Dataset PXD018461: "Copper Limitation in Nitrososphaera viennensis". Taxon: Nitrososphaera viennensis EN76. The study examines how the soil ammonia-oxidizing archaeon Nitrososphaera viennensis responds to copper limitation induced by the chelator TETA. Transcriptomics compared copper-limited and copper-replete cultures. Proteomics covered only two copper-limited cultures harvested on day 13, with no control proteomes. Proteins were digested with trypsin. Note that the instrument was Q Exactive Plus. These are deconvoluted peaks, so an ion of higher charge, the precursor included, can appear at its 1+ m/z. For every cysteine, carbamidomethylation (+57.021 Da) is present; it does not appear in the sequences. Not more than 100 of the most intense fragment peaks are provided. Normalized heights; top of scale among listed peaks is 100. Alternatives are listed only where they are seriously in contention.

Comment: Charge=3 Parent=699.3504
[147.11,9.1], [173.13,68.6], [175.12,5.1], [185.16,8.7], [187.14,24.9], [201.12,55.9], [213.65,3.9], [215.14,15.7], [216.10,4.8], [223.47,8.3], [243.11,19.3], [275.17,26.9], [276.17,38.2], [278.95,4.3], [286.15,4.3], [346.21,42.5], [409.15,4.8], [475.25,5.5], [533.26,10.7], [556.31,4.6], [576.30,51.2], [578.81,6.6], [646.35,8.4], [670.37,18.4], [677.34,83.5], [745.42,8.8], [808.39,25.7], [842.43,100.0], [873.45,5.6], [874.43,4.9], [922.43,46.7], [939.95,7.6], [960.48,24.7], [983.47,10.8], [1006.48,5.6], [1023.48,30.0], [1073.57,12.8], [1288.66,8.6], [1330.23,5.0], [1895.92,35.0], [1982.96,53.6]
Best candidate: LSMEERLTLTNMTTEAGAK
Match probability: 0.99
Not ruled out: none
Formula: C86H150N24O32S2; Calculated monoisotopic mass: 2095.0289 Da; Intensity explained: 72%; Backbone bonds with an ion: 13 of 18; Source protein: 3-isopropylmalate dehydratase large subunit (leuC2, A0A060HQ52); Neutral mass: 2095.029 Da
Fragment ions: 147.11 y1; 173.13 a2; 187.14 int. LT-CO; 201.12 b2; 215.14 int. LT; 216.10 int. TN; 275.17 y3; 286.15 int. ER; 346.21 y4; 475.25 y5; 576.30 y6; 578.81 b10-H2O 2+; 677.34 y7; 808.39 y8; 874.43 y16-NH3 2+; 922.43 y9; 939.95 b17 2+; 960.48 b8; 983.47 y18-NH3 2+; 1023.48 y10; 1073.57 b9; 1288.66 b11; 1895.92 y17; 1982.96 y18